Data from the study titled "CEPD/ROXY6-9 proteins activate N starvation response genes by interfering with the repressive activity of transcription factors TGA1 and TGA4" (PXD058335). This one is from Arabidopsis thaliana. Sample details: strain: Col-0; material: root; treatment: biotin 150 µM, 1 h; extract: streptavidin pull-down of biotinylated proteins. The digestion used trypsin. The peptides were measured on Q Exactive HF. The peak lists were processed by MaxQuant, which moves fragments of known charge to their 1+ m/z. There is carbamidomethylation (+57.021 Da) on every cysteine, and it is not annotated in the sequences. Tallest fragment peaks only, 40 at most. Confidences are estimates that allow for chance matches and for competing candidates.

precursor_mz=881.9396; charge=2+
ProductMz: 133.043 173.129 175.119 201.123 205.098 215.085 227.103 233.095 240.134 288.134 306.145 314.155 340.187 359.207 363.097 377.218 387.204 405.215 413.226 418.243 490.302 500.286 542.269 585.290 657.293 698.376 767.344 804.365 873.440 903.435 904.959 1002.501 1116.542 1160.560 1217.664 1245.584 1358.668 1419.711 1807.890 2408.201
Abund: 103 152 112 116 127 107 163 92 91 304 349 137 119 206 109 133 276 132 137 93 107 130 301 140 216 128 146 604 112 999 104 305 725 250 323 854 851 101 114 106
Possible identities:
1. FGTVLENVVFDEHTR - 0.99
Modifications: none
Elemental formula: C79H119N21O25
Theoretical neutral mass: 1761.8686 Da
Precursor mass error: -2.2 ppm
Bond coverage: 12 of 14
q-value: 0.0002
Neutral mass: 1761.865 Da
Order taken from the database: F1-G2, H13-T14
Identified fragments: 175.119 = y1 | 413.226 = y3 | 542.269 = y4 | 657.293 = y5 | 804.365 = y6 | 903.435 = y7 | 1002.501 = y8 | 1116.542 = y9 | 1245.584 = y10 | 1358.668 = y11 | 205.098 = b2 | 306.145 = b3 | 405.215 = b4 | 288.134 = b3-H2O | 387.204 = b4-H2O | 500.286 = b5-H2O | 377.218 = a4 | 173.129 = int(TV-CO) | 201.123 = int(TV)